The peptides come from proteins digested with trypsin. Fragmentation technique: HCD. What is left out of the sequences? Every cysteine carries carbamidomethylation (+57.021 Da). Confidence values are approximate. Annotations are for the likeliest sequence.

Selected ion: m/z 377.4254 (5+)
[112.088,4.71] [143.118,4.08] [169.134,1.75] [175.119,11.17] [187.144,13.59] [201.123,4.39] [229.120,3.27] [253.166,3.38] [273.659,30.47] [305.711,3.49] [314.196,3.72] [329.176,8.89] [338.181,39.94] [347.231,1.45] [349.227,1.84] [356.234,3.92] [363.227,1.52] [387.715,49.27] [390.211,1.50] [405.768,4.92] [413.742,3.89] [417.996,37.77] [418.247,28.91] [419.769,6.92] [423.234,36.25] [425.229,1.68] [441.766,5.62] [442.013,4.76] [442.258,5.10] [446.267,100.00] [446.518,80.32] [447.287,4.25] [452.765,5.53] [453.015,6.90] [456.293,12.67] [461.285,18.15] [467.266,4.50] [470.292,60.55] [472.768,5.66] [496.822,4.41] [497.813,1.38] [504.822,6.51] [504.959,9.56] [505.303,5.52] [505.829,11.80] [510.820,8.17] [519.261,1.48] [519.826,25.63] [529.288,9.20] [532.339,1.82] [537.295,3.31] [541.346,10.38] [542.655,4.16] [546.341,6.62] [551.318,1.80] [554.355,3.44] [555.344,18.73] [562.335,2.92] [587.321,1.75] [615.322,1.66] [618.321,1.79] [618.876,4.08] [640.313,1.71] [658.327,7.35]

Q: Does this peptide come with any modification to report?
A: No reportable modification.

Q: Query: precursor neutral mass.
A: It comes to 1882.091 Da, via (m/z − 1.00728) × 5.

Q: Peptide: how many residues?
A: It contains 16 residues.

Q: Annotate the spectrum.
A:
- y1 +R, 175.119
- y4++ +SQR, 273.659
- y5++ +E, 338.181
- y6++ +V, 387.715
- y7++ +A, 423.234
- y8++ +V, 472.768
- y9++ +E, 537.295
- y12+++ +ARV, 467.266
- y13+++ +L, 504.959
- b6++, 356.234
- b7++ +V, 405.768
- b8++ +E, 470.292
- b9++ +V, 519.826
- b10++ +A, 555.344
- y2-NH3, 314.196
- y4-NH3, 529.288
- y5-NH3, 658.327
- y5-H2O++, 329.176
- b6-H2O++, 347.231
- b8-H2O++, 461.285
- b9-H2O++, 510.820
- b10-H2O++, 546.341
- a2, 187.144
- internal VE-CO, 201.123
- internal VE, 229.120
- immonium R-NH3, 112.088

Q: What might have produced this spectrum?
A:
  TIRLARVEVAVESQRR (confidence 99%)

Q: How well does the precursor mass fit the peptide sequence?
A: Theoretical m/z 377.4245; mass error +2.4 ppm.

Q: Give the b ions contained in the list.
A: b6, b7, b8, b9 and b10.